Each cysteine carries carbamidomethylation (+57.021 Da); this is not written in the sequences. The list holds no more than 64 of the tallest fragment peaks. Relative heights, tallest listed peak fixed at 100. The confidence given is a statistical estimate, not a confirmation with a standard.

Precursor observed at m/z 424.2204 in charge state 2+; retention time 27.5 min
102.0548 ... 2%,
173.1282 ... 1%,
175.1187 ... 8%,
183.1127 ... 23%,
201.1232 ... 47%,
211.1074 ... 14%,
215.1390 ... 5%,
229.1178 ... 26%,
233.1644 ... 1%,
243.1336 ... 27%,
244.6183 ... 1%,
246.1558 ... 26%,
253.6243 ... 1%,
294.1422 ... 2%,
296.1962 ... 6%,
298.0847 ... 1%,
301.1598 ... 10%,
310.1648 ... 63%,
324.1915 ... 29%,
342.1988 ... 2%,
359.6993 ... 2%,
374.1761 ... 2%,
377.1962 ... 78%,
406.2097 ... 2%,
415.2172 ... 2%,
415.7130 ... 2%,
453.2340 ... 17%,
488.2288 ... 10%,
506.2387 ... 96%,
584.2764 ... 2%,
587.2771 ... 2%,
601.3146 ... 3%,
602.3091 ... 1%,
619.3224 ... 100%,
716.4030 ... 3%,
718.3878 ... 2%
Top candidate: EVLEMAR
Est. probability: 99%
Alternatives: none
Modifications: none | Monoisotopic mass: 846.4269 Da | Neutral mass: 846.426 Da | Order taken from the database: none
Identified fragments:
| m/z | ion |
|---|---|
| 175.1187 | y1 |
| 246.1558 | y2 |
| 377.1962 | y3 |
| 506.2387 | y4 |
| 253.6243 | y4++ |
| 619.3224 | y5 |
| 310.1648 | y5++ |
| 718.3878 | y6 |
| 359.6993 | y6++ |
| 229.1178 | b2 |
| 342.1988 | b3 |
| 488.2288 | y4-H2O |
| 244.6183 | y4-H2O++ |
| 601.3146 | y5-H2O |
| 301.1598 | y5-H2O++ |
| 211.1074 | b2-H2O |
| 324.1915 | b3-H2O |
| 453.2340 | b4-H2O |
| 584.2764 | b5-H2O |
| 102.0548 | a1 |
| 201.1232 | a2 |
| 415.2172 | parent-H2O++ |
| 215.1390 | int LE-CO |
| 243.1336 | int LE |
| 374.1761 | int LEM |

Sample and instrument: The sample: run type: standard. Ions fragmented via HCD. Origin: chemical peptide synthesis.